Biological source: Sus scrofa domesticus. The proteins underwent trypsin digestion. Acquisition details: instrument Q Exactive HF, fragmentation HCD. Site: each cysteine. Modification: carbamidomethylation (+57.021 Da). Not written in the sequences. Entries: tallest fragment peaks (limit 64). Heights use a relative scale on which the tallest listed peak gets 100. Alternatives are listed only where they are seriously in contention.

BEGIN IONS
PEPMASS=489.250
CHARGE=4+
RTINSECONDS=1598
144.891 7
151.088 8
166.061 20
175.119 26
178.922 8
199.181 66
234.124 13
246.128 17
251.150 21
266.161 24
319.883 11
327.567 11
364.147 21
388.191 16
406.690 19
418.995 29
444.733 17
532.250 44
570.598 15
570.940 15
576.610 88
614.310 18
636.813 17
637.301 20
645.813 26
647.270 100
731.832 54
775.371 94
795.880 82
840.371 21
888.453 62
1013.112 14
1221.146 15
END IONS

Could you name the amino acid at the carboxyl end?
It is arginine (R).

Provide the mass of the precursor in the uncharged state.
1952.971 Da, where the mass equals 4 times (m/z − 1.00728).

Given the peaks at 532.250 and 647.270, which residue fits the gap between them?
The separation is 115.020, consistent with aspartate (D) at residue mass 115.027.

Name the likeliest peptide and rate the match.
IIHKGDECILKDNNER
Chance of being right: 99%
Also possible: -

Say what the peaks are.
175.119 y1
199.181 a2
251.150 internal IH
266.161 internal HK
388.191 y6^2
444.733 y7^2
532.250 y4
576.610 y14^3
614.310 y15^3
636.813 y10-18^2
637.301 y10-17^2
645.813 y10^2
647.270 y5
731.832 y12^2
775.371 y6
795.880 y13^2
888.453 y7

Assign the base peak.
The ion observed at m/z 647.270 is y5. It represents the last 5 residues (DNNER), charge 1+.